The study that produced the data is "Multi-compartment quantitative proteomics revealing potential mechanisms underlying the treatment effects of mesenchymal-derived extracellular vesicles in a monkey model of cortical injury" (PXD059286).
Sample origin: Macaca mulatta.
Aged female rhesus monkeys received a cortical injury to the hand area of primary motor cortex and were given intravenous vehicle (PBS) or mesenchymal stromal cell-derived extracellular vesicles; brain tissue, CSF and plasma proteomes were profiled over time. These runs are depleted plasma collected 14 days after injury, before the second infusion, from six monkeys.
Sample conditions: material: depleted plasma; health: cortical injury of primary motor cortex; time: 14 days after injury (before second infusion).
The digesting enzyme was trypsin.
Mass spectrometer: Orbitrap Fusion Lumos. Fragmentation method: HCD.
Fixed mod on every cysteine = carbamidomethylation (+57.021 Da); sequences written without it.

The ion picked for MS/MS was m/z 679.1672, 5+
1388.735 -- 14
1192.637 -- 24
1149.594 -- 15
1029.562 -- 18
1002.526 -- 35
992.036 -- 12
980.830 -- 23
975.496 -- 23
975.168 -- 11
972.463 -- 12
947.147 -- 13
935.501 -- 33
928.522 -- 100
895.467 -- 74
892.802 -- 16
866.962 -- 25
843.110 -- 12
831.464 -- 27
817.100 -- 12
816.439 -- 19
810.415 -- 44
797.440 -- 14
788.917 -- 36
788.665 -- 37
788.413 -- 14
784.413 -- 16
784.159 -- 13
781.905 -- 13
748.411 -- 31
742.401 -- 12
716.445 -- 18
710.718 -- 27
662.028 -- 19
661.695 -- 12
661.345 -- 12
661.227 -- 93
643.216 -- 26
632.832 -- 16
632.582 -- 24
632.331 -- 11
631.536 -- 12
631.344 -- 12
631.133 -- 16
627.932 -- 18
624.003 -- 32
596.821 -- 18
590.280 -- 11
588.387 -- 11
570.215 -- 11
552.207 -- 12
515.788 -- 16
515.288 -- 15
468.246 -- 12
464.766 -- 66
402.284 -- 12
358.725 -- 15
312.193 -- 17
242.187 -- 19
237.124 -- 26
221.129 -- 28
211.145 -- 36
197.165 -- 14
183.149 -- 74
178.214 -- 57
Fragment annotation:
y3 402.284
y5 588.387
y8 928.522
y8++ 464.766
y9 1029.562
y9++ 515.288
y10 1192.637
y10++ 596.821
y12 1388.735
y14++ 816.439
y15++ 866.962
y16++ 935.501
y16+++ 624.003
y17++ 992.036
y17+++ 661.695
y18+++ 710.718
y19+++ 748.411
y20+++ 797.440
y24+++ 947.147
y25+++ 980.830
b2 242.187
b6 716.445
b6++ 358.725
b7 831.464
b9 1002.526
b10 1149.594
b20+++ 788.413
b23+++ 892.802
internal-IP-CO 183.149
internal-IP 211.145
internal-PIT 312.193
internal-PITYD 590.280
y9++ isotope 515.788
y17+++ isotope 662.028
Top hit: KIPITYDNGFLFIHTDKPVYTPDQSVKVR
Certainty: 0.99
Runners-up: n/a
PTMs: none
Monoisotopic mass: 3390.7976 Da
Matched intensity: 54%
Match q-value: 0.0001
Source protein: Complement C5 (C5, F7GHV1)
Observed mass: 3390.800 Da